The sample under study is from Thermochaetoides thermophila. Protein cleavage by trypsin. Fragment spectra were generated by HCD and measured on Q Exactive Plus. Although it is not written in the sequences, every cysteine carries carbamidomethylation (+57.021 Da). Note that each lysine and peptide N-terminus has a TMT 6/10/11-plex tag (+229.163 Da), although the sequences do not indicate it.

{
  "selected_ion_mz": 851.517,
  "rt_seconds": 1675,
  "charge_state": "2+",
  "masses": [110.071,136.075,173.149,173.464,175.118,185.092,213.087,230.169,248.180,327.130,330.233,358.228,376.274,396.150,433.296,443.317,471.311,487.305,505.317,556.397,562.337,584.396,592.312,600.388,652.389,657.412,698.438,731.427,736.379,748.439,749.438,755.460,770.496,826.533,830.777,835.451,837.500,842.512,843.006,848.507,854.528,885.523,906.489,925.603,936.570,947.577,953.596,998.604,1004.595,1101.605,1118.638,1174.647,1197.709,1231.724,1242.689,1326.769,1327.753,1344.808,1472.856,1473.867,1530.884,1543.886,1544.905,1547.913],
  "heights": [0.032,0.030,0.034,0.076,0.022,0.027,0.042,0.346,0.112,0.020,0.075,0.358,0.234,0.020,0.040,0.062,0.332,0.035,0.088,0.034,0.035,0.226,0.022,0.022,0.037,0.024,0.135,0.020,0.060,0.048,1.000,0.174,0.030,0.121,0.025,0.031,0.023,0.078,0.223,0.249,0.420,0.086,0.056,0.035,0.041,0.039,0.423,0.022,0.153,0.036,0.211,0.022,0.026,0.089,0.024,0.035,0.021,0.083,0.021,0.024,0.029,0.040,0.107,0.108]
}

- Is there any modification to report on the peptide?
  The answer is no.

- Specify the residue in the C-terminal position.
  It is lysine (K).

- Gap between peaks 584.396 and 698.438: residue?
  Delta = 114.042; match: asparagine (N) (residue mass 114.043).

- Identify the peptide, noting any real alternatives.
  QLINGVVPFEK (0.99)

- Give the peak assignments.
  376.274 -> y1+; 505.317 -> y2+; 652.389 -> y3+; 749.438 -> y4+; 848.507 -> y5+; 947.577 -> y6+; 1004.595 -> y7+; 1118.638 -> y8+; 1231.724 -> y9+; 1344.808 -> y10+; 358.228 -> b1+; 471.311 -> b2+; 584.396 -> b3+; 698.438 -> b4+; 755.460 -> b5+; 854.528 -> b6+; 953.596 -> b7+; 1197.709 -> b9+; 1326.769 -> b10+; 487.305 -> y2-H2O+; 731.427 -> y4-H2O+; 1101.605 -> y8-NH3+; 837.500 -> b6-NH3+; 936.570 -> b7-NH3+; 330.233 -> a1+; 443.317 -> a2+; 556.397 -> a3+; 826.533 -> a6+; 925.603 -> a7+; 842.512 -> precursor-H2O++; 843.006 -> precursor-NH3++; 230.169 -> whole tag